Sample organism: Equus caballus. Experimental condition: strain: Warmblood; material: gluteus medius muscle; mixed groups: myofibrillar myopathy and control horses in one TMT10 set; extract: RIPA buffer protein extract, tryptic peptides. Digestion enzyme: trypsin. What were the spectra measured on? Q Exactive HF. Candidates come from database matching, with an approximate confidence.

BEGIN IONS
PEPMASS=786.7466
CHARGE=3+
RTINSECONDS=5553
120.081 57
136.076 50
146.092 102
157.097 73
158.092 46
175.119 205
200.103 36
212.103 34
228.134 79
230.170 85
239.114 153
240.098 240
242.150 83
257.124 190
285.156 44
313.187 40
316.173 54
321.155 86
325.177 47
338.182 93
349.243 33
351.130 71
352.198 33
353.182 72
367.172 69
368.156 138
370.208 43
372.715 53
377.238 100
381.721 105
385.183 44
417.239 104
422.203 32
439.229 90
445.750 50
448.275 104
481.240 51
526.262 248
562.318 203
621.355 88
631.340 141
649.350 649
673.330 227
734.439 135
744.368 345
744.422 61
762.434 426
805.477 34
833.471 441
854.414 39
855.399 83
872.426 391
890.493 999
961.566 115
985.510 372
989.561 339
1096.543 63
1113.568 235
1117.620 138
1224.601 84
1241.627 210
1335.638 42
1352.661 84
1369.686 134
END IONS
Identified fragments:
175.119	y_1 +R
338.182	y_2 +Y
439.229	y_3 +T
526.262	y_4 +S
673.330	y_5 +F
744.368	y_6 +A
872.426	y_7 +Q
985.510	y_8 +L
1113.568	y_9 +Q
1241.627	y_10 +Q
1369.686	y_11 +Q
377.238	b_1 +[TMT6plex]-F
448.275	b_2 +A
562.318	b_3 +N
649.350	b_4 +S
762.434	b_5 +L
833.471	b_6 +A
890.493	b_7 +G
989.561	b_8 +V
1117.620	b_9 +Q
158.092	y_1-NH3
321.155	y_2-NH3
422.203	y_3-NH3
854.414	y_7-H2O
855.399	y_7-NH3
1096.543	y_9-NH3
1224.601	y_10-NH3
1352.661	y_11-NH3
631.340	b_4-H2O
744.422	b_5-H2O
349.243	a_1
621.355	a_4
734.439	a_5
805.477	a_6
961.566	a_8
157.097	internal GV
200.103	internal QA
228.134	internal VQ
242.150	internal QL
257.124	internal QQ
285.156	internal GVQ
313.187	internal LQA
370.208	internal QQL
385.183	internal QQQ
120.081	imm F
136.076	imm Y
230.170	tag ion
Interpretation: [TMT6plex]-FANSLAGVQQQLQAFSTYR
Match confidence: very strong, 99%
Other possibilities: none
Modified residues: a TMT 6/10/11-plex tag on the N-terminus; Formula: C103[13C]4H165N28[15N]O31; Bond coverage: 18 of 18; Protein: Spectrin beta chain (SPTB, A0A3Q2HTV6); Measured neutral mass: 2357.218 Da; Order not shown by the fragments: none